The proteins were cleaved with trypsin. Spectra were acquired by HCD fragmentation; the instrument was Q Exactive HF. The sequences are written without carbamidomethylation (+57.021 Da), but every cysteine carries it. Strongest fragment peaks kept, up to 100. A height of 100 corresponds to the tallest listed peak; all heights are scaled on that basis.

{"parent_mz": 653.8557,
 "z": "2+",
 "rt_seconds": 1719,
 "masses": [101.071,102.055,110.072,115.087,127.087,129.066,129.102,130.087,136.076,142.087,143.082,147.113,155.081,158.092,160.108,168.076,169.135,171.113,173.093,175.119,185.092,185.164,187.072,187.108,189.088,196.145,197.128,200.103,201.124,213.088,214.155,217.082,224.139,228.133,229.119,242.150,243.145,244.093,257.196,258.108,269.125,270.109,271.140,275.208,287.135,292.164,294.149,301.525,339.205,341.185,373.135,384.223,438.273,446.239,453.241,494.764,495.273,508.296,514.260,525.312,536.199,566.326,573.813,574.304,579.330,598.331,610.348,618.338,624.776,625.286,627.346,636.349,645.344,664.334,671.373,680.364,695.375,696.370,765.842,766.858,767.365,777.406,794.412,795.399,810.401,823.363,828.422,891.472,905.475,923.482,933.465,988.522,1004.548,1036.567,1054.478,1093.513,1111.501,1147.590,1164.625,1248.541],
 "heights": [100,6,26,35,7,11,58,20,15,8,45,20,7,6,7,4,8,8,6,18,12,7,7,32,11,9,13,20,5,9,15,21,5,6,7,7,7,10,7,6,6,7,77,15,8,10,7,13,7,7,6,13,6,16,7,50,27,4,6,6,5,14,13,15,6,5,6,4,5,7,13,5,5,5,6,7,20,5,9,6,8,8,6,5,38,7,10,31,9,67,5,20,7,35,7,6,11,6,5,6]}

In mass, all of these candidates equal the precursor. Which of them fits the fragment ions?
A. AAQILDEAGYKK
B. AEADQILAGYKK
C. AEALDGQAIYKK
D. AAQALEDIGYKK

Answer: A
Matched ions (b and y): 13 for A, 5 for B, 4 for C and 8 for D.

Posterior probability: 99%
Peak labels: immonium Q 101.071, immonium E 102.055, a2 115.087, y1-H2O 129.102, y1-NH3 130.087, immonium Y 136.076, b2 143.082, y1 147.113, a3 243.145, y2-H2O 257.196, internal EAG 258.108, b3 271.140, y2 275.208, internal DEAG 373.135, b4 384.223, y3 438.273, y8-H2O++ 453.241, y5 566.326, y10-H2O++ 573.813, y10-NH3++ 574.304, y11++ 618.338, p-NH3++ 645.344, y6 695.375, b8-H2O 794.412, y7 810.401, y8-H2O 905.475, y8 923.482, y9 1036.567, y10-NH3 1147.590, y10 1164.625